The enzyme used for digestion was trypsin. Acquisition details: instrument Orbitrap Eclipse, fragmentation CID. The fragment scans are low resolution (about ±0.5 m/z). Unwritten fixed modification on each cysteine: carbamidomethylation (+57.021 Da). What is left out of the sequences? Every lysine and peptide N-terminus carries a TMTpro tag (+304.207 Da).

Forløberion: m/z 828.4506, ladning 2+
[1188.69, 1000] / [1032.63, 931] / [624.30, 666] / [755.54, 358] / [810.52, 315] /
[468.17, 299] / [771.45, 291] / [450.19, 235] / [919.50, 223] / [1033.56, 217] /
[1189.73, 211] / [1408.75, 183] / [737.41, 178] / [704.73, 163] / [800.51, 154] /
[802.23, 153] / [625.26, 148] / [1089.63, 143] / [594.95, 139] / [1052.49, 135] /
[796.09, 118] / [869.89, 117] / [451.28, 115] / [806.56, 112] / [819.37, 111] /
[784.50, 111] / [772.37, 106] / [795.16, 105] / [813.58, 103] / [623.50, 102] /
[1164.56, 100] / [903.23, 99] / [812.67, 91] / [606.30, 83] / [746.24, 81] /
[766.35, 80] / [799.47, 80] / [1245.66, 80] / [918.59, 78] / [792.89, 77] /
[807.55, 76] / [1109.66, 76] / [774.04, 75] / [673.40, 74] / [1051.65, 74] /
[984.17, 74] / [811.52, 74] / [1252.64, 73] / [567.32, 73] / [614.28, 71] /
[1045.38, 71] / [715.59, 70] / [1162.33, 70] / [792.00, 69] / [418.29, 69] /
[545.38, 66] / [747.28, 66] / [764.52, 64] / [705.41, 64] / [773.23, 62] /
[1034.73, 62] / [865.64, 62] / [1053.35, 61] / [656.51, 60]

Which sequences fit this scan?
#1 VNNSSLIGVGYTQ (99%)

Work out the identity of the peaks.
1188.69 [b9], 1032.63 [b7], 624.30 [y6], 468.17 [y4], 450.19 [y4-18], 919.50 [b6], 1033.56 [b7 isotope], 1189.73 [b9 isotope], 1408.75 [b11], 737.41 [y7], 625.26 [y6 isotope], 1089.63 [b8], 806.56 [b5], 819.37 [precursor-18^2+], 606.30 [y6-18], 1245.66 [b10], 1252.64 [y12], 567.32 [y5], 614.28 [b3-18]